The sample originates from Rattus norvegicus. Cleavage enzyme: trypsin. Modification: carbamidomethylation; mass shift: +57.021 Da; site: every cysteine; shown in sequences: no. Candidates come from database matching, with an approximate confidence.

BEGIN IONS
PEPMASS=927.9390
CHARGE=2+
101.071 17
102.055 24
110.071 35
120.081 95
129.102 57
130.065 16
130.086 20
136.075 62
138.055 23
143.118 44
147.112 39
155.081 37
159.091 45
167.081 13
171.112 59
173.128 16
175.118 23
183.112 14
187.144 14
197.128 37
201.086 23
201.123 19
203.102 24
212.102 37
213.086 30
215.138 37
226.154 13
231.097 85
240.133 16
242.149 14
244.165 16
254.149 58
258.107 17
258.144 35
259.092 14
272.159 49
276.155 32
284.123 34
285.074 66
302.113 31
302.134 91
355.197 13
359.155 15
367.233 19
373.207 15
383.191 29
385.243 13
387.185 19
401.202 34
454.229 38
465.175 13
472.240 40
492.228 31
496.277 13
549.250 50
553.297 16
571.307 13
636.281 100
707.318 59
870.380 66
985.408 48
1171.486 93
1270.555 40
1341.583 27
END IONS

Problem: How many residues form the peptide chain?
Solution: Length: 17 residues.

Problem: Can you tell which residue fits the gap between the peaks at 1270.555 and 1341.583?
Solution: The spacing comes out at 71.028. That corresponds to alanine (A), residue mass 71.037.

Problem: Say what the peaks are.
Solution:
mz,ion
102.06,imm. E
129.10,y1-H2O
130.09,y1-NH3
136.08,imm. Y
143.12,a2
147.11,y1
159.09,imm. W
171.11,b2
187.14,internal IT-CO
197.13,internal IT-H2O
201.09,internal EA
203.10,internal TE-CO
213.09,internal TE-H2O
215.14,internal IT
231.10,internal TE
254.15,internal GIT-H2O
258.14,y2-H2O
259.09,internal EE
272.16,internal GIT
276.16,y2
284.12,internal TEA-H2O
302.11,internal WD
302.13,internal TEA
367.23,b4-H2O
385.24,b4
387.19,y3-H2O
401.20,internal GITE
465.18,internal WDY
492.23,y4
496.28,b5-H2O
549.25,y5
636.28,y6
707.32,y7
870.38,y8
985.41,y9
1171.49,y10
1270.56,y11
1341.58,y12

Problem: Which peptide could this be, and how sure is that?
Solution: IGITEAVWDYASGSEEK - 0.98

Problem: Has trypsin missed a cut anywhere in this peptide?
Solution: None.